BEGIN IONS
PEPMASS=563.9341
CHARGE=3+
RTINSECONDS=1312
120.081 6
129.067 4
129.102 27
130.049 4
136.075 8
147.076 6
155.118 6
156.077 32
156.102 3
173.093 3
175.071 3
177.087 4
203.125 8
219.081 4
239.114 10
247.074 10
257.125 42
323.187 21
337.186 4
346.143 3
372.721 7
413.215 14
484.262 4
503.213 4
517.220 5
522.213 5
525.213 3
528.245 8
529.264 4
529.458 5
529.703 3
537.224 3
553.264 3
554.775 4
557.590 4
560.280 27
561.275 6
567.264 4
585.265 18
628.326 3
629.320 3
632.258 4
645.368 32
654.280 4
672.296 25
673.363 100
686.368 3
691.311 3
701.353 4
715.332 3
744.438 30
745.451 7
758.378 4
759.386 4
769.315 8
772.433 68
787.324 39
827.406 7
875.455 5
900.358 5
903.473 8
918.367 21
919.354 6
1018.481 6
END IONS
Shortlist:
1. SGRTTGIVMDSGDGVTH [0.99]
Calculated mass: 1688.7788 Da | Intensity explained: 70% | Backbone bonds with an ion: 10 of 16 | Observed mass: 1688.780 Da | Order not fixed by the main ion series: S1-G6, G14-V15
Assignments: y2++ 129.067, y1+ 156.077, int(MD-CO) 219.081, y2-H2O+ 239.114, int(MD) 247.074, y2+ 257.125, b7++ 337.186, int(VMD) 346.143, y4+ 413.215, y5+ 528.245, b11++ 553.264, b6+ 560.280, y6+ 585.265, a7+ 645.368, y7-H2O+ 654.280, y7+ 672.296, b7+ 673.363, a8+ 744.438, y8-H2O+ 769.315, b8+ 772.433, y8+ 787.324, y9-H2O+ 900.358, b9+ 903.473, y9+ 918.367

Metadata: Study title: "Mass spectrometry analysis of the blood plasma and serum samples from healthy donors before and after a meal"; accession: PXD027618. Material from Homo sapiens was analysed. Healthy donors gave serum before a meal and 3, 5, 7 and 9 h after a meal to follow how microbiota-derived (non-human) peptides in the bloodstream change over time after food intake. Serum peptidomes were searched against a combined human and human-microbiota protein database. The sample: material: blood serum; clinical group: healthy; extract: endogenous peptides (below 10 kDa ultrafiltrate, C18 desalted). The samples were not digested with a protease. Which instrument? Q Exactive HF.